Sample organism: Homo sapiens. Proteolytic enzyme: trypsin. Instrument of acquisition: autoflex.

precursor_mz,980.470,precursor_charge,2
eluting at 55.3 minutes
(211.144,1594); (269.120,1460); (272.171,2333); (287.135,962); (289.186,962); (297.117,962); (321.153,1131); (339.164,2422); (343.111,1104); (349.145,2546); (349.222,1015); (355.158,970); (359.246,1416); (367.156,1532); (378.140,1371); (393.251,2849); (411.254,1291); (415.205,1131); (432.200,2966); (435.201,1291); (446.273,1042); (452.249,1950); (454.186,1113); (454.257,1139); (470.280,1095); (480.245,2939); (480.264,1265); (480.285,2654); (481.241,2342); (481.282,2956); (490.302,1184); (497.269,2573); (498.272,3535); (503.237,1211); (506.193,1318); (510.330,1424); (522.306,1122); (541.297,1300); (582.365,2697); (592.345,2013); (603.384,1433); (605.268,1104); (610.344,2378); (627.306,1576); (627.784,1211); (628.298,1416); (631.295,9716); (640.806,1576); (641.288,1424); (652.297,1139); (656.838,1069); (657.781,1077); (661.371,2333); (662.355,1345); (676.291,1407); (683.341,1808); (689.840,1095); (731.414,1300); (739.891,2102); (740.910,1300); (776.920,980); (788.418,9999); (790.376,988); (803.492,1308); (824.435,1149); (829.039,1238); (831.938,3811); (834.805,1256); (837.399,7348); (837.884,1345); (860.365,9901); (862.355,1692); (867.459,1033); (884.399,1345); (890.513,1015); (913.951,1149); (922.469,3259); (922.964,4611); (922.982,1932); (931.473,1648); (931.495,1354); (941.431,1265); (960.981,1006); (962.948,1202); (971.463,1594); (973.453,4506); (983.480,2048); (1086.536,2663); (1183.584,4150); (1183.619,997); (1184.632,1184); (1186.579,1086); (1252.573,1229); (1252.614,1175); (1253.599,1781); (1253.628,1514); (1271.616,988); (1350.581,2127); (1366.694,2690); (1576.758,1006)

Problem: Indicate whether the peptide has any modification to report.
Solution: Yes. The peptide carries the following: phosphorylation on S7 and carbamidomethylation on C15.

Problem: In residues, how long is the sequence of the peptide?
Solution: Residue count: 17.

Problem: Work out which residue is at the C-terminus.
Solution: Residue: arginine (R).

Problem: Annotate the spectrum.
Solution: 211.14 internal PL; 269.12 b3-H2O; 272.17 y2; 287.14 b3; 367.16 b4-NH3; 378.14 internal IS(+79.97)P; 432.20 y3; 480.25 b5-NH3; 497.27 b5; 503.24 y4; 592.35 b6-H2O; 631.30 y5; 739.89 y13-H3PO4++; 788.42 y14-H3PO4++; 831.94 y15-H3PO4++; 837.40 y14++; 860.37 y7; 931.47 parent-H3PO4++; 971.46 parent-H2O++; 973.45 y8; 1086.54 y9; 1183.58 y10; 1252.61 y11-H3PO4; 1253.63 y11-H3PO4 M+1; 1350.58 y11; 1576.76 y13

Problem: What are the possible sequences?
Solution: QASPLIS(+79.97)PLLNDQAC(+57.02)PR - 0.99

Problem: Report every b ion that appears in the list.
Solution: b3 and b5.

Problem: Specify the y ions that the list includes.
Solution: y2, y3, y4, y5, y7, y8, y9, y10, y11, y13 and y14.